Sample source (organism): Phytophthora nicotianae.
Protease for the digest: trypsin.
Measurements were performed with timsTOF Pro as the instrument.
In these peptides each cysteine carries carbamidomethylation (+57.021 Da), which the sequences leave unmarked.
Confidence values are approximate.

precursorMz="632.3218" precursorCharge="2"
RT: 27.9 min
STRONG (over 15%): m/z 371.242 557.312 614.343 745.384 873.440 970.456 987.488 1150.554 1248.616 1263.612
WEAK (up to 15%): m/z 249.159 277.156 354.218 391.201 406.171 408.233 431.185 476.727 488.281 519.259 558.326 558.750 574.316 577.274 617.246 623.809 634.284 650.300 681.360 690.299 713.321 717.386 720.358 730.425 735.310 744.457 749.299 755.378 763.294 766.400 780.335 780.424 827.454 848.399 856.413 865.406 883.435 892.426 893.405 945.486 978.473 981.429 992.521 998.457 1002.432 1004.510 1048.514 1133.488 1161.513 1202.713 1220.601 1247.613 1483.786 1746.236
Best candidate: LYNQMGWPVR, 0.99
Modifications: none
Chemical formula: C58H86N16O14S
Intensity explained: 61%
Bond coverage: 6 of 9
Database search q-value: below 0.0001
Stretches of unproven order: G6-W7, P8-R10
Matched peaks:
- 371.242: y3
- 614.343: y5
- 745.384: y6
- 873.440: y7
- 987.488: y8
- 1150.554: y9
- 277.156: b2
- 391.201: b3
- 519.259: b4
- 650.300: b5
- 893.405: b7
- 354.218: y3-17
- 856.413: y7-17
- 970.456: y8-17
- 690.299: b6-17
- 249.159: a2
- 865.406: a7
- 623.809: prec-17^2
- 406.171: internal YNQ